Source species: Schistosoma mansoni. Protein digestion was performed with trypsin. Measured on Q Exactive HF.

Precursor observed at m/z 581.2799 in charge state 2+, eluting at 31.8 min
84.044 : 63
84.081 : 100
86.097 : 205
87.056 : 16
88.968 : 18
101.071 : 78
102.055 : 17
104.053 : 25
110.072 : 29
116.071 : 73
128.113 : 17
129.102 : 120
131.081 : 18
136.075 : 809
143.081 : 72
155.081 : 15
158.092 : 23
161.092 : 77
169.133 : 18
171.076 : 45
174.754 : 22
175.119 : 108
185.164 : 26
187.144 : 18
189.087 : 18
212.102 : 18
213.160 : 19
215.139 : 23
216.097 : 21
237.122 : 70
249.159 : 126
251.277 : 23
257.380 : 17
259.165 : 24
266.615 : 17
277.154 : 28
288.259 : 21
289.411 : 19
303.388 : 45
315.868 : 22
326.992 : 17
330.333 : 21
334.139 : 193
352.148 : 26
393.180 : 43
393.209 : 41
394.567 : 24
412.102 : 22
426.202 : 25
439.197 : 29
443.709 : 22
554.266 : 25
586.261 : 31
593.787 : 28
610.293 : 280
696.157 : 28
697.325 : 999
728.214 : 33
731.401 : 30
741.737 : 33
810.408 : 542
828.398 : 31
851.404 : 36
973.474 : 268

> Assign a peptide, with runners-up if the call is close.
* STYLSGSQYR (high, 99%)

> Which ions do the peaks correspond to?
697.325 y6, 136.075 imm(Y), 810.408 y7, 610.293 y5, 973.474 y8, 86.097 imm(L/I), 334.139 b3-H2O, 249.159 internal YL-CO, 175.119 y1, 101.071 imm(Q), 161.092 a2, 84.044 imm(Q-NH3), 171.076 b2-H2O, 277.154 internal YL, 352.148 b3, 158.092 y1-NH3, 216.097 internal SQ, 189.087 b2

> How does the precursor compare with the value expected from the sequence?
The expected m/z is 581.2804, making the error -0.8 ppm.

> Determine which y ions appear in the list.
y1, y5, y6, y7 and y8.

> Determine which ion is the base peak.
The ion observed at m/z 697.325 is y6. It represents the last 6 residues (SGSQYR), charge 1+.